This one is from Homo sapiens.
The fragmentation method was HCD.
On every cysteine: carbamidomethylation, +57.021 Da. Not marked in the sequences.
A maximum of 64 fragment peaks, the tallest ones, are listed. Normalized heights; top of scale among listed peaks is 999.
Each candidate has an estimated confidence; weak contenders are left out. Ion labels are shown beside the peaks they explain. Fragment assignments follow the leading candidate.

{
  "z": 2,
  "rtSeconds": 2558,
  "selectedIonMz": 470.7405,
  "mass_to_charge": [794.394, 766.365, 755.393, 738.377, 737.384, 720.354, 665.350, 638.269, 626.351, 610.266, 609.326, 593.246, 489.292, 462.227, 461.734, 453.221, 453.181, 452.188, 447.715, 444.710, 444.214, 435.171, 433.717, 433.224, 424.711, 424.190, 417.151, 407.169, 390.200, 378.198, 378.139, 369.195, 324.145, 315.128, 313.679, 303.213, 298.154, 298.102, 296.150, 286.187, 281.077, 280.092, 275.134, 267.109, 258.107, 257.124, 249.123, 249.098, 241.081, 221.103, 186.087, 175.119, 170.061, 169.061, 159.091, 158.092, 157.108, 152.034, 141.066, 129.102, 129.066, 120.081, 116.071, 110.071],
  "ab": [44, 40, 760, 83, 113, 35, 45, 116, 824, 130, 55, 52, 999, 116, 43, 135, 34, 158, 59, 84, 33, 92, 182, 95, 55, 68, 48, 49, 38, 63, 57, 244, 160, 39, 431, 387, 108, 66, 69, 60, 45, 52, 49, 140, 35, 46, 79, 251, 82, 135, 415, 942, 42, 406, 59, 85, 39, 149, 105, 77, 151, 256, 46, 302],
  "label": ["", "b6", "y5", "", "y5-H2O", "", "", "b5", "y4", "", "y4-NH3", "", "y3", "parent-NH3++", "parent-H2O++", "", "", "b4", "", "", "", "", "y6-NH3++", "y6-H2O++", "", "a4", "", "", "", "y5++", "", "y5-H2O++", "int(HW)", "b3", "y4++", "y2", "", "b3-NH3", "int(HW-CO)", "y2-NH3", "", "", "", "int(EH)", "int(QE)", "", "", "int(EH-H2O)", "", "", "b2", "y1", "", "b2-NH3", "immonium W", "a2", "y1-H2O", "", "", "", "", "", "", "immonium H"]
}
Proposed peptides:
#1 GQEHWKR, probability 98%
Molecular formula: C41H61N15O11 | Monoisotopic mass: 939.4675 Da | Error: -1.1 ppm | Intensity explained: 76% | Bonds covered: 5 of 6 | Protein match: Sorting nexin-9 (SNX9, Q9Y5X1) | Residues: 420-426